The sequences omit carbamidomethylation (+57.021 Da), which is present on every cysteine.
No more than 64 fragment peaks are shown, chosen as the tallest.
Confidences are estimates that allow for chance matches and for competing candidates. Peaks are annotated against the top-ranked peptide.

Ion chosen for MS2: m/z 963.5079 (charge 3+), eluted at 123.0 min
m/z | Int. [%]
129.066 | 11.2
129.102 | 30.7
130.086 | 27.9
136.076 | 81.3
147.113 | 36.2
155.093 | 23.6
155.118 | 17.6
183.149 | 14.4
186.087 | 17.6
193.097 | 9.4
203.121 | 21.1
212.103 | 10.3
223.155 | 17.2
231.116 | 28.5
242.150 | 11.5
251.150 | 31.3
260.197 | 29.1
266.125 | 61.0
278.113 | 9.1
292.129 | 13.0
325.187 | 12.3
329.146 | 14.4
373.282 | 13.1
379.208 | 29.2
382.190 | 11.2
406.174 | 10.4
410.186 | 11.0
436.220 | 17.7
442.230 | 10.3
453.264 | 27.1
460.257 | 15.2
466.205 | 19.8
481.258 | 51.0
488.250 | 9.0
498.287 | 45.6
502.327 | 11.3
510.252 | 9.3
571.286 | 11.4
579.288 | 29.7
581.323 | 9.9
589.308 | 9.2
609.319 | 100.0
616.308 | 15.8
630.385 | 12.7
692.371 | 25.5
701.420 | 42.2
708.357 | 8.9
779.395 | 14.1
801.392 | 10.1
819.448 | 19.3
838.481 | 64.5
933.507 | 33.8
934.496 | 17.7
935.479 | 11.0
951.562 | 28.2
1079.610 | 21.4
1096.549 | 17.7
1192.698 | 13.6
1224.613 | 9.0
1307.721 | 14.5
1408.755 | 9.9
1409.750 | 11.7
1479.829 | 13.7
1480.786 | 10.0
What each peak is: 147.11 = y(1), 260.20 = y(2), 373.28 = y(3), 502.33 = y(4), 630.39 = y(5), 701.42 = y(6), 838.48 = y(7), 951.56 = y(8), 1079.61 = y(9), 1192.70 = y(10), 1307.72 = y(11), 1408.76 = y(12), 1479.83 = y(13), 231.12 = b(2), 481.26 = b(4), 609.32 = b(5), 819.45 = b(7), 933.51 = b(9), 1096.55 = b(10), 1224.61 = b(11), 129.10 = y(1)-H2O, 130.09 = y(1)-NH3, 203.12 = a(2), 453.26 = a(4), 581.32 = a(5), 186.09 = internal-QG, 223.16 = internal-IH-CO, 242.15 = internal-IQ, 251.15 = internal-IH, 266.13 = internal-HQ, 278.11 = internal-GGY, 292.13 = internal-YQ, 325.19 = internal-PLGG, 329.15 = internal-AQE, 379.21 = internal-IHQ, 382.19 = internal-MIH, 406.17 = internal-GGYQ, 442.23 = internal-AQEI, 466.21 = internal-HAQE, 488.25 = internal-PLGGY, 510.25 = internal-MIHQ, 616.31 = internal-PLGGYQ, 136.08 = Y immonium, 1409.75 = y(12) isotope
Leading candidate: VMIHQPLGGYQGQATDIQIHAQEILK - secure
Calculated monoisotopic mass: 2887.5014 Da; Precursor mass error: +0.1 ppm; Source protein: ATP-dependent Clp protease proteolytic subunit (clpP, B4EU53); Protein positions: 133-158; Species: Proteus mirabilis; Precursor neutral mass: 2887.502 Da; Order not fixed by the main ion series: V1-M2, I3-H4, P6-L7, G12-Q13

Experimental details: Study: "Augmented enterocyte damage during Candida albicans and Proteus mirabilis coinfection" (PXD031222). The study covers Candida albicans and Proteus mirabilis HI4320. Pellets were bead-beaten in SDS lysis buffer; supernatants were concentrated on C4 SPE. Proteins were reduced, alkylated, acetone-precipitated and digested with trypsin/LysC. Nano-LC on a 50 cm C18 column, positive ESI, Q Exactive HF data-dependent Top15 HCD, label-free. Conditions of this sample: strain: HI4320; medium: KBM cell culture medium; treatment: none (unconditioned medium); time: 5 h. Digestion protease: trypsin. The measurements were made on Q Exactive HF.